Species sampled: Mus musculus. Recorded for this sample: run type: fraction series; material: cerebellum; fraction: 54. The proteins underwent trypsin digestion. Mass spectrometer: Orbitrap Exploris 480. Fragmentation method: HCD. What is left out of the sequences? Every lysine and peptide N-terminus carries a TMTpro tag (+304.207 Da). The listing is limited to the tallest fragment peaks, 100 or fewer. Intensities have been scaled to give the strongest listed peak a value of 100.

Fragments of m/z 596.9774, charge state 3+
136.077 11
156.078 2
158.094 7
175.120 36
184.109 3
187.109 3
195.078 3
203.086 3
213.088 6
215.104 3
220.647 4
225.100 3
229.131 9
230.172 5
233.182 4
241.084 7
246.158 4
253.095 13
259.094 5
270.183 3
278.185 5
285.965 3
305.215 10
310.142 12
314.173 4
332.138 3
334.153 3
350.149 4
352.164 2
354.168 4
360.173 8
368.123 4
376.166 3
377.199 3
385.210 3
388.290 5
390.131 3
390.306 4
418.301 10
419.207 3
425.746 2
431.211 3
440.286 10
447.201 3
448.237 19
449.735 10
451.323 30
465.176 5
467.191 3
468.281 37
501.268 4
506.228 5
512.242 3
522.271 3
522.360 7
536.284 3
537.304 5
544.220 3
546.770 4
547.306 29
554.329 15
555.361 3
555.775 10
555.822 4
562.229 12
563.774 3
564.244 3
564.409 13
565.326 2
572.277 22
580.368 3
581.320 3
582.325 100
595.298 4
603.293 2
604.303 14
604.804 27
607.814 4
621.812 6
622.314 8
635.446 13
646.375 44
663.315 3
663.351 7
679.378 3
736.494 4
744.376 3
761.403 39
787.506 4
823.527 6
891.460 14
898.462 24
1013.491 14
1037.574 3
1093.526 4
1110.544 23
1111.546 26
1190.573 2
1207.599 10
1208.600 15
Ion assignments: b2 = 582.325; y6 = 646.375; y7 = 761.403; b1 = 468.281; y1 = 175.120; y5 = 547.306; y10 iso1 = 1111.546; y8 = 898.462; y10 = 1110.544; b7++ = 572.277; y4 = 448.237; a2 = 554.329; y9 = 1013.491; b5 = 891.460; y11++ = 604.303; int(DH) = 253.095; int(PPD) = 310.142; int(PPDHD) = 562.229; imm. Y = 136.077; tag ion = 305.215; y10++ = 555.775; a1 = 440.286; y8++ = 449.735; y11 = 1207.599; y2-NH3 = 229.131; b8++ iso1 = 622.314; y3-NH3 = 360.173; y1-NH3 = 158.094; b8++ = 621.812; int(PD) = 213.088; int(PDHD) = 465.176; y11-H2O++ = 595.298; int(DHD) = 368.123; int(PDH) = 350.149; y10-H2O++ = 546.770; int(DVV) = 314.173; y10-NH3 = 1093.526; y2 = 246.158; int(PDHDVV) = 663.315; int(PDHDV) = 564.244; b3 = 679.378; int(PPDH) = 447.201; int(DHDV) = 467.191; int(DH-CO) = 225.100; y4-NH3 = 431.211; y3 = 377.199; int(AM) = 203.086; int(DV) = 215.104; int(DVVA) = 385.210; y7-NH3 = 744.376; int(VVA) = 270.183; int(DV-CO) = 187.109; y11-NH3 = 1190.573; int(HDV) = 352.164
Assignment: YNPPDHDVVAMAR
Confidence: very strong
Formula: C72[13C]7H122N20[15N]2O23S; Monoisotopic mass: 1787.8949 Da; Error: +8.6 ppm; Explained intensity: 72%; Bond coverage: 12 of 12; Protein: Bromodomain-containing protein 2 (Brd2, Q7JJ13); Position in protein: 427-439; Species: Mus musculus; Order taken from the database: none